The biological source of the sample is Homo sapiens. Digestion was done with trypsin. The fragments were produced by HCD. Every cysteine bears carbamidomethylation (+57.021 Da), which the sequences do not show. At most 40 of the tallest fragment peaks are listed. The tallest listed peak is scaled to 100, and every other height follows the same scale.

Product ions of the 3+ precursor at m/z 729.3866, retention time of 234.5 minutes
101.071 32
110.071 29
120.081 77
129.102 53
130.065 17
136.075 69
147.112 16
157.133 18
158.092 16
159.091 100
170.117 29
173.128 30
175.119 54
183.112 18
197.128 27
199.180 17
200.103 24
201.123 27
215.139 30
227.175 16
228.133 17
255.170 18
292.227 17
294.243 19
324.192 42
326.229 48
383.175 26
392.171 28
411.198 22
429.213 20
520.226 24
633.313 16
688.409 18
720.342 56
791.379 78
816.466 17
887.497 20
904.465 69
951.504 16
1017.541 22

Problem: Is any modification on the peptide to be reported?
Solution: No reportable modification.

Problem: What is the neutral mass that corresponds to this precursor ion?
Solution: First m/z − 1.00728, then × 3: 2185.138 Da.

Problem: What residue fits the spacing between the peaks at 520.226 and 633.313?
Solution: The residue mass of leucine or isoleucine (L/I) is 113.084, which matches the gap of 113.087.

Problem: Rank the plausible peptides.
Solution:
- ELWVQSVQAQILASLQGCR (99%)

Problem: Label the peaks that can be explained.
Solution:
Imm-Q: 101.071
y1-NH3: 158.092
Imm-W: 159.091
SL-CO internal: 173.128
y1: 175.119
SL-H2O internal: 183.112
IL-CO internal: 199.180
QA internal: 200.103
SL internal: 201.123
a2: 215.139
IL internal: 227.175
VQ internal: 228.133
y3: 392.171
b3-H2O: 411.198
b3: 429.213
y4: 520.226
y5: 633.313
y6: 720.342
y7: 791.379
y8: 904.465
y9: 1017.541

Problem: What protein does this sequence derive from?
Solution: Arf-GAP with GTPase, ANK repeat and PH domain-containing protein 3 (AGAP3, Q96P47), residues 594 to 612.

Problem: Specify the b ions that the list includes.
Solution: b3.